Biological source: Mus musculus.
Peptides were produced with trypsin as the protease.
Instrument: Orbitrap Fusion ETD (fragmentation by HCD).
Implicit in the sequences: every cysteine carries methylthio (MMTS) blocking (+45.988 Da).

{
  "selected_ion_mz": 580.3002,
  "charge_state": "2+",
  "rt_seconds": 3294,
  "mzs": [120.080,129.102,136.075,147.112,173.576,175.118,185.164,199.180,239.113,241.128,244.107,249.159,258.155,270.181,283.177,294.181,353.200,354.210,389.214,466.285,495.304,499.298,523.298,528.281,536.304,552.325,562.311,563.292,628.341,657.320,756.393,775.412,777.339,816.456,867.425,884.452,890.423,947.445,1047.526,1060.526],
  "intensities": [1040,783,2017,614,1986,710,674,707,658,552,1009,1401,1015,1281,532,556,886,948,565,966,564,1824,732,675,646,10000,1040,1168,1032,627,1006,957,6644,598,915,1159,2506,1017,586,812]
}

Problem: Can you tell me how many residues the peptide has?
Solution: It contains 11 residues.

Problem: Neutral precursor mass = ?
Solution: Taking the proton mass 1.00728 off the m/z and then multiplying by 2 gives 1158.586 Da.

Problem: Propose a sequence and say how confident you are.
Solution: VGLICEGAPVR
Assignment confidence: secure

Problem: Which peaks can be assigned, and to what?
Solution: a2 = 129.102, y1 = 175.118, b3 = 270.181, y3-NH3 = 354.210, y5 = 499.298, y6 = 628.341, y7 = 777.339, y8 = 890.423, y10 = 1060.526

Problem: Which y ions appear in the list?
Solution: y1, y5, y6, y7, y8 and y10.